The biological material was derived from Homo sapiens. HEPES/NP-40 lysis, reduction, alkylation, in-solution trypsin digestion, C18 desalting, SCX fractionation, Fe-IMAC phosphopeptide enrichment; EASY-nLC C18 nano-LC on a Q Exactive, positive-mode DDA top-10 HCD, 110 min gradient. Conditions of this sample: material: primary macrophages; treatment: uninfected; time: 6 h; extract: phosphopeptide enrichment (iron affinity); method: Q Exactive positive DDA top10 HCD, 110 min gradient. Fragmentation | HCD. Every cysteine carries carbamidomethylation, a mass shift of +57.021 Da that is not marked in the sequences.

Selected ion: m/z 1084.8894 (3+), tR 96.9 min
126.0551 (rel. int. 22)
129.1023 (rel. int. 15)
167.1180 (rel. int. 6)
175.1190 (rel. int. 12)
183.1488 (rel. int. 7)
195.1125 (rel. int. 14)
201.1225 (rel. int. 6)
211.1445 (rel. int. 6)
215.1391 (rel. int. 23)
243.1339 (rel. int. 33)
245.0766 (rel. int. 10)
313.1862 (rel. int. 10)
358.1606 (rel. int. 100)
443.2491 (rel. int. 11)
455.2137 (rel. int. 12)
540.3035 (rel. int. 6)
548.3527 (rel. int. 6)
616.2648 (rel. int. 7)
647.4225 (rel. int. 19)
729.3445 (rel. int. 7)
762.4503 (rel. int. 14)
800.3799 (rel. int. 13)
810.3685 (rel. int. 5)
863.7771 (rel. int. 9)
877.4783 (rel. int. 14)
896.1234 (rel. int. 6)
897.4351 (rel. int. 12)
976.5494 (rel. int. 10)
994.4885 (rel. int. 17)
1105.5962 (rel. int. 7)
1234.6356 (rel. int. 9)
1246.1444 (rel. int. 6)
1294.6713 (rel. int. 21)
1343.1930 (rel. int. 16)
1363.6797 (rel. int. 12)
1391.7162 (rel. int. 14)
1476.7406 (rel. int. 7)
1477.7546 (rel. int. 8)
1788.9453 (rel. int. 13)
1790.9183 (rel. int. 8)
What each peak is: 167.12 (internal PP-CO); 175.12 (y1); 183.15 (internal LP-CO); 195.11 (internal PP); 211.14 (internal LP); 215.14 (a2); 243.13 (b2); 245.08 (internal ED); 313.19 (internal PSK); 358.16 (b3); 455.21 (internal EDLP); 548.35 (y4); 616.26 (internal PPEYE); 647.42 (y5); 729.34 (internal PPEYEL); 762.45 (y6); 877.48 (y7); 976.55 (y8); 1105.60 (y9); 1234.64 (y10); 1246.14 (y21++); 1294.67 (y22++); 1343.19 (y23++); 1363.68 (y11); 1391.72 (y24++); 1476.74 (y12); 1477.75 (y12 iso1); 1788.95 (y15)
Potential peptides:
1) LEDLPPPPEYELAPSKLEEEVDDVFLIR (0.99)
PTMs: none | Elemental formula: C149H230N32O49 | Precursor error: -0.8 ppm | Share of listed intensity explained: 77% | Source protein: G-rich sequence factor 1 (GRSF1, Q12849) | Location: 126-153 | Organism: Homo sapiens